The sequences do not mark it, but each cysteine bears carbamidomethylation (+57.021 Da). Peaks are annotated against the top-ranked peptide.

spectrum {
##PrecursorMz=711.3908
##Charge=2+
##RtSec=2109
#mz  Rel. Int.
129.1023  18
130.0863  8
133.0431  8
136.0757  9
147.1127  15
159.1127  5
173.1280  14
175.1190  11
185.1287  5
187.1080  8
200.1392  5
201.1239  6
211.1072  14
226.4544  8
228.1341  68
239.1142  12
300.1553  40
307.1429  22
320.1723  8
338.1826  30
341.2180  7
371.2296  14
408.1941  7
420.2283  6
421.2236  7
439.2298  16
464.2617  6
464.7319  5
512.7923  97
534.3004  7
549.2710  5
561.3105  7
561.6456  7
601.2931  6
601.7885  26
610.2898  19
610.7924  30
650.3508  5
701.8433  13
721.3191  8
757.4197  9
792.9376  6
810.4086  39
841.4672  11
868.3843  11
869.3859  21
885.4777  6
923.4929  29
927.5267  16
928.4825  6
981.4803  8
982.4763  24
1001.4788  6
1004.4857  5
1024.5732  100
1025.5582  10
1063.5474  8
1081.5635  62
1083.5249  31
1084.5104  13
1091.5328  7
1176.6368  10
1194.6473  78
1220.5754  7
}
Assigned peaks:
y1: 175.1190
y2: 338.1826
y3: 439.2298
y5: 610.2898
y7: 810.4086
y8: 923.4929
y10: 1081.5635
y11: 1194.6473
b2: 228.1341
b3: 341.2180
y2-H2O: 320.1723
y3-H2O: 421.2236
y10-H2O: 1063.5474
y11-H2O: 1176.6368
b2-NH3: 211.1072
a2: 200.1392
int. GTLV: 371.2296
immonium Y: 136.0757
First choice: VQLGTLVTGNTYR (confidence 0.99)
Mods: none; Elemental formula: C62H104N18O20; Monoisotopic mass: 1420.7674 Da; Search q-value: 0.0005; Precursor neutral mass: 1420.767 Da; Order not shown by the fragments: V1-Q2, G4-T5, V7-T8, G9-N10
Apparently also in the isolation window: SLHTLFGDELCK/2 at m/z 710.35, with y1 147.1127, b2 201.1239, y2 307.1429, y3 420.2283, y4 549.2710, y6 721.3191, y7 868.3843

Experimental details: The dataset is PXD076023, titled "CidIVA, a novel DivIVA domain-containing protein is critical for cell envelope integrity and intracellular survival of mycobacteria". The sample: organism: Mycobacterium smegmatis; material: cell lysate immunoprecipitate; treatment: anti-FLAG pull-down; time: 12 h growth. Proteins were subjected to digestion with trypsin. Setup: orbitrap, HCD.